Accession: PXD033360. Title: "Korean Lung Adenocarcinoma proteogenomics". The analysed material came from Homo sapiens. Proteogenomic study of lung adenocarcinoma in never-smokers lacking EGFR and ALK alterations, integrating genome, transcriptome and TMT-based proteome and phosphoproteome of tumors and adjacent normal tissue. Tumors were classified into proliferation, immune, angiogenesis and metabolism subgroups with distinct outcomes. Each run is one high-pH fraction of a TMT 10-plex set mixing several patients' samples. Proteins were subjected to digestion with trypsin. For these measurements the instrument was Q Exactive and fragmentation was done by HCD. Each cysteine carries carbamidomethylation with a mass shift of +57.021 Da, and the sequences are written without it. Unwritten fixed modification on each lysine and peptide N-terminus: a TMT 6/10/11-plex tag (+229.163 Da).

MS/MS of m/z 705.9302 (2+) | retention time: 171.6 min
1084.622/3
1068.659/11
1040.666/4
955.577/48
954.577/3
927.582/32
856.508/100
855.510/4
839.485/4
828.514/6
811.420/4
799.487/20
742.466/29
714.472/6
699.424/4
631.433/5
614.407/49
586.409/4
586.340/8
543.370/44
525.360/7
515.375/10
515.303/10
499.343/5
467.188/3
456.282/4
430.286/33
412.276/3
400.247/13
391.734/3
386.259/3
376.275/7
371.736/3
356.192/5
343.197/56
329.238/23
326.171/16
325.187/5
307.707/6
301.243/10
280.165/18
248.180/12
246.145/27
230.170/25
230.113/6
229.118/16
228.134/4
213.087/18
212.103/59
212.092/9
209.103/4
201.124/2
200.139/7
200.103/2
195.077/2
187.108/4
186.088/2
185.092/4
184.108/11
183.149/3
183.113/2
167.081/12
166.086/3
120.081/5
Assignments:
| m/z | ion |
|---|---|
| 246.145 | y2 |
| 343.197 | y3 |
| 456.282 | y4 |
| 329.238 | b1 |
| 430.286 | b2 |
| 543.370 | b3 |
| 614.407 | b4 |
| 742.466 | b5 |
| 799.487 | b6 |
| 856.508 | b7 |
| 955.577 | b8 |
| 1068.659 | b9 |
| 228.134 | y2-H2O |
| 229.118 | y2-NH3 |
| 325.187 | y3-H2O |
| 326.171 | y3-NH3 |
| 412.276 | b2-H2O |
| 525.360 | b3-H2O |
| 839.485 | b7-NH3 |
| 301.243 | a1 |
| 515.375 | a3 |
| 586.409 | a4 |
| 714.472 | a5 |
| 828.514 | a7 |
| 927.582 | a8 |
| 1040.666 | a9 |
| 184.108 | int PN-CO |
| 186.088 | int QG |
| 200.103 | int AQ |
| 212.103 | int PN |
| 230.170 | whole tag |
Likeliest peptide: VTIAQGGVLPNI
Certainty: firm, 99%
Modified residues: only the fixed ones | Elemental formula: C61[13C]4H112N15[15N]O18 | Error: +1.0 ppm | Share of listed intensity explained: 77% | Cleavages seen: 10 of 11 | Observed mass: 1409.846 Da | Cleavage: one end was not made by the enzyme | Order taken from the database: N11-I12